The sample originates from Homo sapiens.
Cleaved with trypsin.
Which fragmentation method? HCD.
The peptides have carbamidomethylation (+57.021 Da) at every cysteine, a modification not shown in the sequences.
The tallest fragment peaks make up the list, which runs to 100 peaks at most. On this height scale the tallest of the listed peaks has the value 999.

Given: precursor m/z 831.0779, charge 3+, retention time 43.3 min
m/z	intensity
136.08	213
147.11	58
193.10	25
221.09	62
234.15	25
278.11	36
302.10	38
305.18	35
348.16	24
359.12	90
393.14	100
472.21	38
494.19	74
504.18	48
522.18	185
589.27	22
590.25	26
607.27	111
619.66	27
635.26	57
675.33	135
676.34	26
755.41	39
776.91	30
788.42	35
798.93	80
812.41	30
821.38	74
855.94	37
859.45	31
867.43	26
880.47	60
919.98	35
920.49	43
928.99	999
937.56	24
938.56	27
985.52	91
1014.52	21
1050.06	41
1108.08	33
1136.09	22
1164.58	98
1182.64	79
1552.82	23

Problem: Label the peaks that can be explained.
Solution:
147.11	y1
234.15	y2
305.18	y3
675.33	y7
788.42	y8
859.45	y9
755.41	y14^2
798.93	y15^2
880.47	y16^2
928.99	y17^2
985.52	y18^2
1050.06	y19^2
1136.09	y21^2
1164.58	y22^2
221.09	b2
278.11	b3
393.14	b4
522.18	b5
635.26	b6
919.98	y17-H2O^2
920.49	y17-NH3^2
504.18	b5-H2O
193.10	a2
494.19	a5
607.27	a6
302.10	GDE internal
348.16	PYS internal
359.12	GGDE internal
136.08	Imm-Y

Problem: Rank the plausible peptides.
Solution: YGGDEIPYSPFRIHALPTGDASK
ID confidence: 0.99

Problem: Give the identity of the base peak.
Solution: Assignment for m/z 928.99: y17^2, i.e. the last 17 residues (PYSPFRIHALPTGDASK), charge 2+.

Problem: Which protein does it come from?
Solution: Filamin-C (FLNC, Q14315), residues 1616 to 1638.

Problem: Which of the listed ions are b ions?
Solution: b2, b3, b4, b5 and b6.

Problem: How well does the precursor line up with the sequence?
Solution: By calculation the m/z is 831.0799, which means an error of -2.4 ppm.